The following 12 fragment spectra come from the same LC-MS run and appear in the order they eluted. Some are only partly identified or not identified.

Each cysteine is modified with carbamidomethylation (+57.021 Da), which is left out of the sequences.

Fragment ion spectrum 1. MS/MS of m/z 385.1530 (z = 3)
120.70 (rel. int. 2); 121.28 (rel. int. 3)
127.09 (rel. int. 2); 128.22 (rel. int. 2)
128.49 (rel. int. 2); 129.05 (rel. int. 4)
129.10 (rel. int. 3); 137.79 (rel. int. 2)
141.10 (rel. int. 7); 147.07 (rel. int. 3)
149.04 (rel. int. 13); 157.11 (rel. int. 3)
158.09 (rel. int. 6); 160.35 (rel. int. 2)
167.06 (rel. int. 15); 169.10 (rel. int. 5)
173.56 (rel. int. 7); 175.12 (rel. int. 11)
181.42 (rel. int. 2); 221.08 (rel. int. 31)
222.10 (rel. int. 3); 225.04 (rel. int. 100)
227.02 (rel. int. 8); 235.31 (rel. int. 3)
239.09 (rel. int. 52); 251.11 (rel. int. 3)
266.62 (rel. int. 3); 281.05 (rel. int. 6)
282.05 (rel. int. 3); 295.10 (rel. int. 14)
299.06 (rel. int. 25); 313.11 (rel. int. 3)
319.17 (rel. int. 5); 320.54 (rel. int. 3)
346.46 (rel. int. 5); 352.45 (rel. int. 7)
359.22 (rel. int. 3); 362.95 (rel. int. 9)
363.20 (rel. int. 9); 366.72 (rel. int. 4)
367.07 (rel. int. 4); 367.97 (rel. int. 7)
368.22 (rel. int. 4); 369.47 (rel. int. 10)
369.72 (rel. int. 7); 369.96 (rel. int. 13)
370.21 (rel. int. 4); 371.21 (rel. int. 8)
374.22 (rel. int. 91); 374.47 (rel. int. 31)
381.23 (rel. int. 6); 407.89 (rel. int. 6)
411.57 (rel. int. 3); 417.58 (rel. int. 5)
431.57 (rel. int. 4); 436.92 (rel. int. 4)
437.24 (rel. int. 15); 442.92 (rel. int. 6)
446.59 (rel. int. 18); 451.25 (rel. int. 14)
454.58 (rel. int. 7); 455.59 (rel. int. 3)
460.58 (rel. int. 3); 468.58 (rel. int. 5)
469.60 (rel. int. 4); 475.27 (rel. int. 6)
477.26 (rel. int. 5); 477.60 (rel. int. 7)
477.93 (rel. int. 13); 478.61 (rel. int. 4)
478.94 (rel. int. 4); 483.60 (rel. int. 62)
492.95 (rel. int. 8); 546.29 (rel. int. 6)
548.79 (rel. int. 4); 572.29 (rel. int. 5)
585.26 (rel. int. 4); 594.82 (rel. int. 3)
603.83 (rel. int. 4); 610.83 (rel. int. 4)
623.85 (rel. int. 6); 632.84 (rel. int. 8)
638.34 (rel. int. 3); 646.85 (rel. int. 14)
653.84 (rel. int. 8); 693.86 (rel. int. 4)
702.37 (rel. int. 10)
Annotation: nothing assigned
Best match: no peptide assigned

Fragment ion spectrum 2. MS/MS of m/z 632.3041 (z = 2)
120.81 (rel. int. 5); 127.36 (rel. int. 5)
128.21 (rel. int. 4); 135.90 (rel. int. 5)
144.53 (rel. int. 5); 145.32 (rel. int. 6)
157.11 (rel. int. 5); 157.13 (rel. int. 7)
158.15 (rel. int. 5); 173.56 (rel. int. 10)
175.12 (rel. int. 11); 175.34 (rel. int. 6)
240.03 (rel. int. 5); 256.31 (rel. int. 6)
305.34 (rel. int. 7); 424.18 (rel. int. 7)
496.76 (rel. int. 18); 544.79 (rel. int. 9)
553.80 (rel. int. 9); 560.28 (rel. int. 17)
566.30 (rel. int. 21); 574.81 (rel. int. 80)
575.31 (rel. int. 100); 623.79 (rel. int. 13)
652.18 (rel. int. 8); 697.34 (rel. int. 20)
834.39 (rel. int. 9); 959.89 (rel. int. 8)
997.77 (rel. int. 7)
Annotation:
| m/z | ion |
|---|---|
| 175.12 | y1 |
| 560.28 | y5 |
| 697.34 | y6 |
| 834.39 | y7 |
| 157.11 | y1-H2O |
| 157.13 | a2 |
| 623.79 | precursor-NH3++ |
Best match: AIMNHHANAER, 90%

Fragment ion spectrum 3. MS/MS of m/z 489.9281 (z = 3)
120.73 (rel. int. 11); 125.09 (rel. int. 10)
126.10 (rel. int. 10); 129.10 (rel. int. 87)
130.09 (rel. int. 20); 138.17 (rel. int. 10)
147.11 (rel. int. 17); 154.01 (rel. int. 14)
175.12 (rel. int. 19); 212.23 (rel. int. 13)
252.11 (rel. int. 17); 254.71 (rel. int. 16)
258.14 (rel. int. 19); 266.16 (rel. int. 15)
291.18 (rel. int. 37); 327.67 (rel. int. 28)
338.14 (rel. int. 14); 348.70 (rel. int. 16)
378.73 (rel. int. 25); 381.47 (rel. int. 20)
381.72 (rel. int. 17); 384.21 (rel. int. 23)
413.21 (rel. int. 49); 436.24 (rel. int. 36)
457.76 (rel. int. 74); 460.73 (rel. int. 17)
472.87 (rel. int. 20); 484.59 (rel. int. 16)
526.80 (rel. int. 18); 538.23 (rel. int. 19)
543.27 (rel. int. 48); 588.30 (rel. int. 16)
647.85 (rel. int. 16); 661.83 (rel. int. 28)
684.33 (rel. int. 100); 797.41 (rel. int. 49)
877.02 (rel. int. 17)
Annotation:
| m/z | ion |
|---|---|
| 147.11 | y1 |
| 413.21 | y3 |
| 684.33 | y6 |
| 797.41 | y7 |
| 543.27 | b4 |
| 129.10 | y1-H2O |
| 130.09 | y1-NH3 |
| 258.14 | y2-H2O |
| 661.83 | y11-NH3++ |
| 327.67 | b5-NH3++ |
| 384.21 | b6-NH3++ |
| 588.30 | b10-NH3++ |
| 252.11 | internal NH |
| 266.16 | internal HK |
Best match: KYNHKIAAEHEK, 90%

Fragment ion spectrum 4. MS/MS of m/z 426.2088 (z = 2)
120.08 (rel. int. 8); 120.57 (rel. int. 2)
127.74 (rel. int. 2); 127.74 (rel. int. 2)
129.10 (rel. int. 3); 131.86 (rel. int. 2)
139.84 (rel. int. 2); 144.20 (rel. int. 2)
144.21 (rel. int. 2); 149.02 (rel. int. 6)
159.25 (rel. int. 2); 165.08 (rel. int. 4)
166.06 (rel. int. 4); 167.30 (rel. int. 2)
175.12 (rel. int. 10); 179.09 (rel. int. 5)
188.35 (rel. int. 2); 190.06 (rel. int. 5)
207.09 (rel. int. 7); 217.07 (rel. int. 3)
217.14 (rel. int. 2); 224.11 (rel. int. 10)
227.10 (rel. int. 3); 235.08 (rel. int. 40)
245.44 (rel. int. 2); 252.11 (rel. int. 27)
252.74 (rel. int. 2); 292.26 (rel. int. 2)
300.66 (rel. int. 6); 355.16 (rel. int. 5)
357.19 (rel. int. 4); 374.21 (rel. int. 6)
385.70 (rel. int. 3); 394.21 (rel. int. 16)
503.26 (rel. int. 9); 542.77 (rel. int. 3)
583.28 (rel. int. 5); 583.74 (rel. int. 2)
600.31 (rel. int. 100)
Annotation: nothing assigned
Best match: no confident match

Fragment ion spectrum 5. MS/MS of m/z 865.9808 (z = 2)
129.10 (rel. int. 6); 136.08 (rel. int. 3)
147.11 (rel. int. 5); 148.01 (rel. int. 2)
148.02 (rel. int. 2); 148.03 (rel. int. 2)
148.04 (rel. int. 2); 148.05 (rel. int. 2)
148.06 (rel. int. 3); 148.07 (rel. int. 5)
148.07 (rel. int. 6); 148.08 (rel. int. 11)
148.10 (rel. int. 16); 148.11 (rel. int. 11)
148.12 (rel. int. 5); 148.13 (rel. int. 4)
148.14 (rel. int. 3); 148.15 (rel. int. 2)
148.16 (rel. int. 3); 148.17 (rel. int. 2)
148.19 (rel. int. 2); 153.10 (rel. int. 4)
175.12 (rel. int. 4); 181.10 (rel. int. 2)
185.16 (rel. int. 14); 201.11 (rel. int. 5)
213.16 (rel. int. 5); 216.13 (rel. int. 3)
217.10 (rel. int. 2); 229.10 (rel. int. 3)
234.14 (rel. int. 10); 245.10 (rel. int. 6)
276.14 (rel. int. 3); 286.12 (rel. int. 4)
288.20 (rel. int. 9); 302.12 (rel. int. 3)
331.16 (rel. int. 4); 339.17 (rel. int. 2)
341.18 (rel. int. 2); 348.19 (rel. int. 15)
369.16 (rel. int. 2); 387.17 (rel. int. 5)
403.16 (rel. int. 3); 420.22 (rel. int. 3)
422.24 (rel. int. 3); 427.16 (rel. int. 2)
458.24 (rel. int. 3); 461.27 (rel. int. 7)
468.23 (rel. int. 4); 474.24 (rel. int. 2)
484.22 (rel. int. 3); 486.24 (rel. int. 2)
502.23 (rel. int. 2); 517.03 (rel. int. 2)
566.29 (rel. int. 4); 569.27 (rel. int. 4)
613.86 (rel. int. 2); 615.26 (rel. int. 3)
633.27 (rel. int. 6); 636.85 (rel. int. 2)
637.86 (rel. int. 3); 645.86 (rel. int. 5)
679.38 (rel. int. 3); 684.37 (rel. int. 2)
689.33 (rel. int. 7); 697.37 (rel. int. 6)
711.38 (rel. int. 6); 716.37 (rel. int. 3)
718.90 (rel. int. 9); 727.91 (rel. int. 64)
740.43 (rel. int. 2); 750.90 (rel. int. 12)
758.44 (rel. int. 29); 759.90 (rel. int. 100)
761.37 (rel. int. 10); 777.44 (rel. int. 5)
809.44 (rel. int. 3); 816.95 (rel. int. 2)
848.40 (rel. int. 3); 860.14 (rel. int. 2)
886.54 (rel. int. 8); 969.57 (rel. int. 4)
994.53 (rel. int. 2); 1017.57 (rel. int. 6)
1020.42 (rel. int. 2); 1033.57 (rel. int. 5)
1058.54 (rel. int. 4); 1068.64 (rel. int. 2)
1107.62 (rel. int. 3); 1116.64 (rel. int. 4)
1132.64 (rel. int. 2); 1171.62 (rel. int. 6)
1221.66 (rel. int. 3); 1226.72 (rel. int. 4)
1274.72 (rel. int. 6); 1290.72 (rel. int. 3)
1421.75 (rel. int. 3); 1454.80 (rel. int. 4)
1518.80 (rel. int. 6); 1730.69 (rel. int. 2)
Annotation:
| m/z | ion |
|---|---|
| 147.11 | y1 |
| 234.14 | y2 |
| 348.19 | y3 |
| 461.27 | y4 |
| 758.44 | y7 |
| 886.54 | y8 |
| 1017.57 | y9 |
| 1116.64 | y10 |
| 1274.72 | y12 |
| 637.86 | y12++ |
| 1421.75 | y13 |
| 711.38 | y13++ |
| 1518.80 | y14 |
| 759.90 | y14++ |
| 809.44 | y15++ |
| 213.16 | b2 |
| 129.10 | y1-H2O |
| 216.13 | y2-H2O |
| 331.16 | y3-NH3 |
| 740.43 | y7-H2O |
| 679.38 | y13-CH4SO++ |
| 1454.80 | y14-CH4SO |
| 727.91 | y14-CH4SO++ |
| 750.90 | y14-H2O++ |
| 777.44 | y15-CH4SO++ |
| 185.16 | a2 |
| 217.10 | internal PM(+15.99)-CO |
| 245.10 | internal PM(+15.99) |
| 302.12 | internal PM(+15.99)G |
| 403.16 | internal PM(+15.99)GT |
| 502.23 | internal PM(+15.99)GTV |
| 633.27 | internal PM(+15.99)GTVM |
Best match: IVPM(+15.99)GTVMKPSIINSK, 75% / IVPMGTVM(+15.99)KPSIINSK, 25%
These differ only in where the modification sits.

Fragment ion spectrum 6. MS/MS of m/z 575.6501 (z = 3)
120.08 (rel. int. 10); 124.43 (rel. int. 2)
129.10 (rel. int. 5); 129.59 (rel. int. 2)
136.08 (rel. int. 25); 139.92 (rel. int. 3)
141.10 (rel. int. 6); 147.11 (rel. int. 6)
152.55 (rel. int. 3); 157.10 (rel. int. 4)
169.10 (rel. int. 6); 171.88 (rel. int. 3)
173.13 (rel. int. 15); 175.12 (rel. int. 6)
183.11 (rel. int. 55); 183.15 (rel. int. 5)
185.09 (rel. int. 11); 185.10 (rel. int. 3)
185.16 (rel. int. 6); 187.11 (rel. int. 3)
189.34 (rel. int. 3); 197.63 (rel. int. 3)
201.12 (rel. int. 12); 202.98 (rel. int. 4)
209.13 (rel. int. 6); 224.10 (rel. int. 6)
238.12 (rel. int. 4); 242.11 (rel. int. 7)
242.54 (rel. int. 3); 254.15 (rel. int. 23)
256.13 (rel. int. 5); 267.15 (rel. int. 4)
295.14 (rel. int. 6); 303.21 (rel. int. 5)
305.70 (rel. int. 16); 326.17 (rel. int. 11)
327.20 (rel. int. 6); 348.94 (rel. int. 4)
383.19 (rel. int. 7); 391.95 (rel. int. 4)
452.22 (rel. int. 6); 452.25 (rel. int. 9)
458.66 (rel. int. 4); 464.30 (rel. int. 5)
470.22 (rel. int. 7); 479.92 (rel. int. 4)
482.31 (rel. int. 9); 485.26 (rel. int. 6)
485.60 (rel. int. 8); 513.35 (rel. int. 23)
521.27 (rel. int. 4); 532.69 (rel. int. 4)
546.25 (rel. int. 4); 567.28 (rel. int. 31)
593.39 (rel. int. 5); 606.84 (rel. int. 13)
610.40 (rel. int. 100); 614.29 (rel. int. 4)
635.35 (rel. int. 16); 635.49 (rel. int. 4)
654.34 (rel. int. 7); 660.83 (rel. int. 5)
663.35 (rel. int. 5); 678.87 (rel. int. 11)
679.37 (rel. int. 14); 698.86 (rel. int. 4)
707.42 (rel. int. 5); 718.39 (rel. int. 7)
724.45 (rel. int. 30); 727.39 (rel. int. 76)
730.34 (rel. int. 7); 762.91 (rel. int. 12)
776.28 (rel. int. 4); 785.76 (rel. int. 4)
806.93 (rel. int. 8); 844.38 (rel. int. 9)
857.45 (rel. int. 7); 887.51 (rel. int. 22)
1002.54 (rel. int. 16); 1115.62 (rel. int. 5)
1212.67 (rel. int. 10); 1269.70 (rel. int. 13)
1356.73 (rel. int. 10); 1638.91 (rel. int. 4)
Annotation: nothing assigned
Best match: not identified

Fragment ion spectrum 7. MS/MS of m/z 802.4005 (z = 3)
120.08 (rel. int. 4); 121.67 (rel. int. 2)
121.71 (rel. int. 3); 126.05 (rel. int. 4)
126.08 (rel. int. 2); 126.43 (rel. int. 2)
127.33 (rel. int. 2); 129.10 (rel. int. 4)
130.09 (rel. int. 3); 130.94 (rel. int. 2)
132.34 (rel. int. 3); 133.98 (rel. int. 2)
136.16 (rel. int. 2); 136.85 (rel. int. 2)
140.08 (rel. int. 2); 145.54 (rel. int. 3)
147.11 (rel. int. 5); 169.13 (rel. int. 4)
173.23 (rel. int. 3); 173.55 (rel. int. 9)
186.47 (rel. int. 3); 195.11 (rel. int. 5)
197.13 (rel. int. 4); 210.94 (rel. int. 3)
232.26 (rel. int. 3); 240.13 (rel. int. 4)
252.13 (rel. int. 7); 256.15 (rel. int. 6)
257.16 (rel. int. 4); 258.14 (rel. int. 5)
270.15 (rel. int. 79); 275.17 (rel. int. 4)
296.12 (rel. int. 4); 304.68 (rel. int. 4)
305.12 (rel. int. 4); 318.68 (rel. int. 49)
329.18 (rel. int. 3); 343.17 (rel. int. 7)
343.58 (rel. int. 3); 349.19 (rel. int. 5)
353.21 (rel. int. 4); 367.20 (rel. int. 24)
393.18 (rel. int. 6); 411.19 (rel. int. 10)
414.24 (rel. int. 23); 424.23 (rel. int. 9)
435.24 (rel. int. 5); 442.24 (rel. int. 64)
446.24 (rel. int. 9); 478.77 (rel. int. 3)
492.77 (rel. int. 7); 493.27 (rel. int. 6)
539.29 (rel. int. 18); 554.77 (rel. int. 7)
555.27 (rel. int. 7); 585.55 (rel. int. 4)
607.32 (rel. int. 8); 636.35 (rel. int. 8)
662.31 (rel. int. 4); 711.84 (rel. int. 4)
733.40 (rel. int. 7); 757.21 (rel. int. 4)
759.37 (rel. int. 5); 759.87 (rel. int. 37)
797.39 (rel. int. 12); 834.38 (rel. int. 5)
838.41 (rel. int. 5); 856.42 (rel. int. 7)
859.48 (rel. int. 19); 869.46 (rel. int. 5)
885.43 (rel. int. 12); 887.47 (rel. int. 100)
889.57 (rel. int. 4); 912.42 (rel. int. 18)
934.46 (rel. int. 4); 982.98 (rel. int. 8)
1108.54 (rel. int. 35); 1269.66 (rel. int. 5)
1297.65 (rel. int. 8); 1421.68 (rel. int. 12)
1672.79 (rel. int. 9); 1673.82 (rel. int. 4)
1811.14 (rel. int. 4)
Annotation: nothing assigned
Best match: no reliable match
Several fragments fit a peptide of similar m/z: ERGVPPPPGPPSEPVDWNFAQK, 3+, precursor 801.07. Ions: y1 147.11, y2 275.17, b3 343.17, b4 442.24, y4 493.27, b5 539.29, y5 607.32, b6 636.35, b7 733.40, b9 887.47, b13 1297.65

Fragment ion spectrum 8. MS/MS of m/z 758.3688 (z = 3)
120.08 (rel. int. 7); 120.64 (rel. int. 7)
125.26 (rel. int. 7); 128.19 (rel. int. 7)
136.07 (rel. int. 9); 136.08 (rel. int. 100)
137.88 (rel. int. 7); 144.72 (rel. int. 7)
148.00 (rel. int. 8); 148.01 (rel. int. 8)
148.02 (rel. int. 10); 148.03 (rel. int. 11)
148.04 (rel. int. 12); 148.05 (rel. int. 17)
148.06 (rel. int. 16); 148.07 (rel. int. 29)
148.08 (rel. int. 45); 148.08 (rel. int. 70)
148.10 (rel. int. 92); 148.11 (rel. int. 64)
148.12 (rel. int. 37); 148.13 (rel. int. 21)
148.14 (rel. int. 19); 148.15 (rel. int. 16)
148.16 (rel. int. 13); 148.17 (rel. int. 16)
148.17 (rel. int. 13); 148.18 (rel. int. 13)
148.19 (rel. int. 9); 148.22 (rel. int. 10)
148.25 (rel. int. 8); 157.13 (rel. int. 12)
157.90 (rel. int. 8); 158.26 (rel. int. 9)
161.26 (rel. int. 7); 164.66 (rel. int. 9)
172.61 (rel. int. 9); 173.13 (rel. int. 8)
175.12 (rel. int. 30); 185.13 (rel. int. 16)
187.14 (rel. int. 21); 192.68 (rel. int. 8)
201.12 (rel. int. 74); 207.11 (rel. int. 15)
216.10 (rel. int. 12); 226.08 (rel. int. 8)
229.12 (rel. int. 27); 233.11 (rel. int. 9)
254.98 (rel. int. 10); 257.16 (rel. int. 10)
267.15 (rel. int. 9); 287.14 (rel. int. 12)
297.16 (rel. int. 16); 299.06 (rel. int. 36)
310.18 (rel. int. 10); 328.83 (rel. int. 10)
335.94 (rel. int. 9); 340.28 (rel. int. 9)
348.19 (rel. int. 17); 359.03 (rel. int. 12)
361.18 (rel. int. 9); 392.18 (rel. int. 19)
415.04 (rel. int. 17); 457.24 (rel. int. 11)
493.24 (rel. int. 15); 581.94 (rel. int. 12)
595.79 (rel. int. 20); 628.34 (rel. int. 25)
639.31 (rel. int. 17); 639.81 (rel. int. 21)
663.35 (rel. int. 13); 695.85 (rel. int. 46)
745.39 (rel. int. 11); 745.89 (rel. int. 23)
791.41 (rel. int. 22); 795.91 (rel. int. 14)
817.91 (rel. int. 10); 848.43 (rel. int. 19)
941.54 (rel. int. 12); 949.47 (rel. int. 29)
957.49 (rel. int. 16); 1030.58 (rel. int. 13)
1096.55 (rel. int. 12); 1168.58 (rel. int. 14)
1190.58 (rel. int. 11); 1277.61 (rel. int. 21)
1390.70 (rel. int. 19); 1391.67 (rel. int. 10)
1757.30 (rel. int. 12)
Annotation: nothing assigned
Best match: unassigned

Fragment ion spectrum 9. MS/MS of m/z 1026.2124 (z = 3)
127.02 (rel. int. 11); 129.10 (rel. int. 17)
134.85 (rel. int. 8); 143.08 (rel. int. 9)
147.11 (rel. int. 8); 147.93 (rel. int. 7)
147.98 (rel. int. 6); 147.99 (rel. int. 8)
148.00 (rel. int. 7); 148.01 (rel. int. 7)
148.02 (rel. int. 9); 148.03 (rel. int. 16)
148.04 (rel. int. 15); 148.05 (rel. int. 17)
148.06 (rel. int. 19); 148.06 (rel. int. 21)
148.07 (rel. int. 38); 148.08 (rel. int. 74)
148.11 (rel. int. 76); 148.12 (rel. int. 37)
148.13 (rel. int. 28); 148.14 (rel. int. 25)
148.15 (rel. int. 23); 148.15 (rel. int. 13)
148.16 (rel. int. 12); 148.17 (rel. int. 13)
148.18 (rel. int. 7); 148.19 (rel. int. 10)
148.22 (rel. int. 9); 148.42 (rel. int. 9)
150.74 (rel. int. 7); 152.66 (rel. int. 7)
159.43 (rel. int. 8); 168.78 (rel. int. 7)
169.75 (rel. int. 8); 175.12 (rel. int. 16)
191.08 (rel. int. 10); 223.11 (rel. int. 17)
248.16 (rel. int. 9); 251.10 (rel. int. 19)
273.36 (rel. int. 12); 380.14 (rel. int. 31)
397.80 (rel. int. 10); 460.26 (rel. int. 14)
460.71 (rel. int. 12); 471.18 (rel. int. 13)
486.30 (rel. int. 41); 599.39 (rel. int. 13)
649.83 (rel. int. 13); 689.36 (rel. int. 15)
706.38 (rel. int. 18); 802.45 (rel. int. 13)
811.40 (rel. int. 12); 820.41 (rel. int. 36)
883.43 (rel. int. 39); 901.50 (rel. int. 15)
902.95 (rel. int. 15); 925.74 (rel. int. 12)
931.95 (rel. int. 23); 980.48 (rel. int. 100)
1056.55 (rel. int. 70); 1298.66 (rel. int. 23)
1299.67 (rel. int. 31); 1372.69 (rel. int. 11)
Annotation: nothing assigned
Best match: unidentified

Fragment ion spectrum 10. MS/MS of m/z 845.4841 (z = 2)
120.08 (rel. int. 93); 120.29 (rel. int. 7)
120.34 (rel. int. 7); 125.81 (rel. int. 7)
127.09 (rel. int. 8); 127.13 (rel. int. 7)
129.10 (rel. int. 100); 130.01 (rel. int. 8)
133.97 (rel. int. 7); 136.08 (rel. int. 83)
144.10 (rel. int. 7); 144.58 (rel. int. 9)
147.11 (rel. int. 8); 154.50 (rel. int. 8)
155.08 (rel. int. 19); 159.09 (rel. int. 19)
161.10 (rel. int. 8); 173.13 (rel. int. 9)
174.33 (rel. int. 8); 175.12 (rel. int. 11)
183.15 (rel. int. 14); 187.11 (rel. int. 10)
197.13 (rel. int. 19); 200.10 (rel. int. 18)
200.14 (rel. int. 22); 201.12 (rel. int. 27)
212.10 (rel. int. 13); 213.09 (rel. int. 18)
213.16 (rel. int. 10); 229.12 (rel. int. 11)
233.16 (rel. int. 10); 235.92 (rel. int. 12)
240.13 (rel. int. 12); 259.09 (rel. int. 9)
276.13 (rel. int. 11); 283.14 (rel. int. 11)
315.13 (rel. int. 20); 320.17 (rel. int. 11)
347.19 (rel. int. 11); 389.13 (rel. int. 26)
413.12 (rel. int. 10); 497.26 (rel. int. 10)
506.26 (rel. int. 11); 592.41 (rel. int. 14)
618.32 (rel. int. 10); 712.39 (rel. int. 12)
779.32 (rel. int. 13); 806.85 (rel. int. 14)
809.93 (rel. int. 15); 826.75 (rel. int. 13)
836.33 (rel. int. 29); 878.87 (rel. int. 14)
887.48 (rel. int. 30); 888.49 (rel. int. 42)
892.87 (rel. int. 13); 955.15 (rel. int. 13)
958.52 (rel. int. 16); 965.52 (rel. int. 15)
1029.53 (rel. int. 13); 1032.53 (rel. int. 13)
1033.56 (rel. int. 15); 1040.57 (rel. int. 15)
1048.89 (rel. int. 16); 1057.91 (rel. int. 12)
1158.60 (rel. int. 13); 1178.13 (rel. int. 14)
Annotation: nothing assigned
Best match: unassigned

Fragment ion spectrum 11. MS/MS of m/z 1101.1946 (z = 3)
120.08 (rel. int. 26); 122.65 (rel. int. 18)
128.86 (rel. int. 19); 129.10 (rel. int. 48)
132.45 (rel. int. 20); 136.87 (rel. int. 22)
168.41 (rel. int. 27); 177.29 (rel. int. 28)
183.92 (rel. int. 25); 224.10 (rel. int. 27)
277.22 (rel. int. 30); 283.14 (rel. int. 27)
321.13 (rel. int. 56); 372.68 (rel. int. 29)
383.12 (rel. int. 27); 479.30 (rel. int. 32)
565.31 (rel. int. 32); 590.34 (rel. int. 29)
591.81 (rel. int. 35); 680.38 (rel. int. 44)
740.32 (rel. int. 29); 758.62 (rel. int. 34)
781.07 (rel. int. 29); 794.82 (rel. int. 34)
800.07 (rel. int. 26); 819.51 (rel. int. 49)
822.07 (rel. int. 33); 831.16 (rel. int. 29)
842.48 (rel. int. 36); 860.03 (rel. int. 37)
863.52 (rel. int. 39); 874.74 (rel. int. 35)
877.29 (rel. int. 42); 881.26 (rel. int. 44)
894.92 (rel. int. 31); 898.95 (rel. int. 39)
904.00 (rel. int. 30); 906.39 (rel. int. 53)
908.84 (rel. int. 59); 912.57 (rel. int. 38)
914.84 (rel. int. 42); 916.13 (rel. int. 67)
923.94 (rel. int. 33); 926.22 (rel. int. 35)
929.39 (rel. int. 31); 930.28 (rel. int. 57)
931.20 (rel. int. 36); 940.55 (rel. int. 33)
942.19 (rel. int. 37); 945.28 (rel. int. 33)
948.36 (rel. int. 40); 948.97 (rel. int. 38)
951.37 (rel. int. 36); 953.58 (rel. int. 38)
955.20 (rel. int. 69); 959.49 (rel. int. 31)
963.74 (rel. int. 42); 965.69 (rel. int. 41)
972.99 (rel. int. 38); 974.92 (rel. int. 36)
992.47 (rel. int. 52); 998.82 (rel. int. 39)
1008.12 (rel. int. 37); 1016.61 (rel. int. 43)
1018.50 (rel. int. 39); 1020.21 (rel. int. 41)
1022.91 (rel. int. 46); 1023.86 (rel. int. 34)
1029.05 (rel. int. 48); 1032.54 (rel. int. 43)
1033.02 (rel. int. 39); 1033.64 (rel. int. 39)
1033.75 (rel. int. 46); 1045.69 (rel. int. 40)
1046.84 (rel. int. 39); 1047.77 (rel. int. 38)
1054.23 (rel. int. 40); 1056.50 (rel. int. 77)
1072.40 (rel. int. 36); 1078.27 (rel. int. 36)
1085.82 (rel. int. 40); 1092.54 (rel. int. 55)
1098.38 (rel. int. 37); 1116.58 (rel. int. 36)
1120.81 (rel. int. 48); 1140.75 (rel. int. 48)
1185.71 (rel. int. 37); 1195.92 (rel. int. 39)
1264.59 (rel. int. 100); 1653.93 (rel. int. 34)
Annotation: nothing assigned
Best match: no reliable match

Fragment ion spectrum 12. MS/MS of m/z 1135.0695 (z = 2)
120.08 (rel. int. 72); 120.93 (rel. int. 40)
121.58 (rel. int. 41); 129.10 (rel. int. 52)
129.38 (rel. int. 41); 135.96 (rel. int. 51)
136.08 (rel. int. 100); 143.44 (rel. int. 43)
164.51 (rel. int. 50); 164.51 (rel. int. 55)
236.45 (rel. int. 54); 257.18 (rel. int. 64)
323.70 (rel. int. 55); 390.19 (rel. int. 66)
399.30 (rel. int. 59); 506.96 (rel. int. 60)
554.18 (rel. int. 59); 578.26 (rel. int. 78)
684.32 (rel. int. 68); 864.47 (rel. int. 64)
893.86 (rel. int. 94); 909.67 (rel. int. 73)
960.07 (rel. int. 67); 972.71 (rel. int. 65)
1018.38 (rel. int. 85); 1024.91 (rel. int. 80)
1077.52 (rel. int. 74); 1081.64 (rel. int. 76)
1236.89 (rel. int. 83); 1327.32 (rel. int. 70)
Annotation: nothing assigned
Best match: not identified

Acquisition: The digestion used trypsin. Spectra were acquired on Orbitrap Fusion.